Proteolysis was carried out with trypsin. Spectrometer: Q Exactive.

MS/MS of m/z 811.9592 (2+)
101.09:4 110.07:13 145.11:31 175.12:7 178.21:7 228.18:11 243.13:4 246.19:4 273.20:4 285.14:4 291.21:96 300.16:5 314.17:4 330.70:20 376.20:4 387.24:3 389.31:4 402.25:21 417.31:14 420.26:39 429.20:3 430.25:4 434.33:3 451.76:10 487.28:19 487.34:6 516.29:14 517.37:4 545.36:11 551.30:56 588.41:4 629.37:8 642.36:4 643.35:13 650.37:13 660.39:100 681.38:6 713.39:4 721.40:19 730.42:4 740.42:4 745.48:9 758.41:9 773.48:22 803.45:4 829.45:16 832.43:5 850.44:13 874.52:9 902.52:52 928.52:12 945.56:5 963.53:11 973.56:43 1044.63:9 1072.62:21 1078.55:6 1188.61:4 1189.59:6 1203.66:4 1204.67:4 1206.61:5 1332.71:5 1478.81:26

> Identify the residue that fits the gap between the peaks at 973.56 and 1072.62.
For a gap of 99.06, the match is valine (V), with residue mass 99.07.

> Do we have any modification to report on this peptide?
Reportable modification: yes; an iTRAQ 4-plex tag on the N-terminus, an iTRAQ 4-plex tag on K1 and an iTRAQ 4-plex tag on K10.

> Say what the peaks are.
660.39 = b(3) | 291.21 = y(1) | 551.30 = y(3) | 902.52 = b(5) | 973.56 = b(6) | 420.26 = y(2) | 145.11 = cleaved tag | 773.48 = b(4) | 1072.62 = b(7) | 402.25 = y(2)-18 | 487.28 = b(6)^2 | 721.40 = y(5) | 417.31 = b(1) | 850.44 = y(6) | 650.37 = y(4) | 963.53 = y(7) | 545.36 = b(2) | 451.76 = b(5)^2 | 874.52 = a(5) | 745.48 = a(4) | 1044.63 = a(7) | 1078.55 = y(8) | 1189.59 = y(9)-17 | 1206.61 = y(9) | 945.56 = a(6) | 832.43 = y(6)-18 | 300.16 = internal EAV | 1332.71 = b(9) | 389.31 = a(1) | 1204.67 = b(8) iso1 | 243.13 = internal IE | 517.37 = a(2) | 1203.66 = b(8) | 314.17 = internal IEA | 273.20 = y(1)-18 | 1188.61 = y(9)-18 | 803.45 = prec-17^2 | 429.20 = internal DIEA

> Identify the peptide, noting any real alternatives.
[+144.1021]-K[+144.1021]QDIEAVMEK[+144.1021] - firm

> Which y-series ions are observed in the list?
y1, y2, y3, y4, y5, y6, y7, y8 and y9.

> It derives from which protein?
Golgi-associated RAB2B interactor protein 3 (Garin3, Q5STT6), residues 631 to 640.

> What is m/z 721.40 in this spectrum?
At m/z 721.40 the ion is y(5), which denotes the last 5 residues (AVMEK), charge 1+.